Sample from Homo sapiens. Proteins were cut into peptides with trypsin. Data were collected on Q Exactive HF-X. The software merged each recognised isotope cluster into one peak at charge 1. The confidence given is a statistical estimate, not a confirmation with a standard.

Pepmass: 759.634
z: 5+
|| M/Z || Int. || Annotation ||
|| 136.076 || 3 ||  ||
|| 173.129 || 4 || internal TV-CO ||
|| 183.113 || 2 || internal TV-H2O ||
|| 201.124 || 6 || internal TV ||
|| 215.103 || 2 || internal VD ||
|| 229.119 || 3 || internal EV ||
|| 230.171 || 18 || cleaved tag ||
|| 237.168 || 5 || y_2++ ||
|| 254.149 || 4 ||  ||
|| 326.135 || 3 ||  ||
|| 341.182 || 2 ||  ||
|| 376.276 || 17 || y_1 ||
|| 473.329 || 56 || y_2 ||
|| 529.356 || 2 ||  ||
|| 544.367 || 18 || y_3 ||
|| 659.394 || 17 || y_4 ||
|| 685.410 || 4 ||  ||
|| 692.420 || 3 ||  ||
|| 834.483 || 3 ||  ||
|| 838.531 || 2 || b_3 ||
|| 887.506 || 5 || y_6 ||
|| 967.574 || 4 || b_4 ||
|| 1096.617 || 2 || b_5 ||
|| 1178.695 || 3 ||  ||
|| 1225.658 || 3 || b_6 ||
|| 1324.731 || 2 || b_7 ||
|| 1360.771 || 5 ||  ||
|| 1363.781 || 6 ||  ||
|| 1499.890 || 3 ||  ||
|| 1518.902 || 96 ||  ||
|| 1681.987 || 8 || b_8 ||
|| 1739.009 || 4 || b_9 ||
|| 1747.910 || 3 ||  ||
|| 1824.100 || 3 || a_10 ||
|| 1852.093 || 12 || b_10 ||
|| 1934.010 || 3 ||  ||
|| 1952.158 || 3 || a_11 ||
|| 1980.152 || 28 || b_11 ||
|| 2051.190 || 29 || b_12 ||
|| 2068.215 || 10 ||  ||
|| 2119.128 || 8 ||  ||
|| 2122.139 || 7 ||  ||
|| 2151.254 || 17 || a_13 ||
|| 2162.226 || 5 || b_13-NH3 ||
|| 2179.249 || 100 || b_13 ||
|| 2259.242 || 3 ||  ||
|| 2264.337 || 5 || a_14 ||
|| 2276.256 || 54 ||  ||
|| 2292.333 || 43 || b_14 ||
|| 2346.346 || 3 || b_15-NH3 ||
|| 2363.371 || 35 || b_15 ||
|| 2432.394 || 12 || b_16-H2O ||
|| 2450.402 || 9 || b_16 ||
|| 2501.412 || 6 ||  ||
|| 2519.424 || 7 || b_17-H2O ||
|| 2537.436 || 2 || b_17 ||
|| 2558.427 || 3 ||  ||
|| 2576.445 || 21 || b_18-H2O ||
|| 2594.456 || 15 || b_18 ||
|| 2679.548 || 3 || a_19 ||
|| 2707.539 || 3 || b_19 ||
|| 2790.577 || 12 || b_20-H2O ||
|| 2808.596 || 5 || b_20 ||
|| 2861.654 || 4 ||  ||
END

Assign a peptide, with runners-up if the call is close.
[+229.1629]-K[+229.1629]NHEEEVK[+229.1629]GLQAQIASSGLTVEVDAPK[+229.1629]
How sure: 99%
Alternatives: none found

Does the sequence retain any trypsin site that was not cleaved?
The enzyme failed to cut after K1 and K8, giving a count of 2.

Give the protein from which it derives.
Keratin, type I cytoskeletal 18 (KRT18, P05783), residues 215 to 241.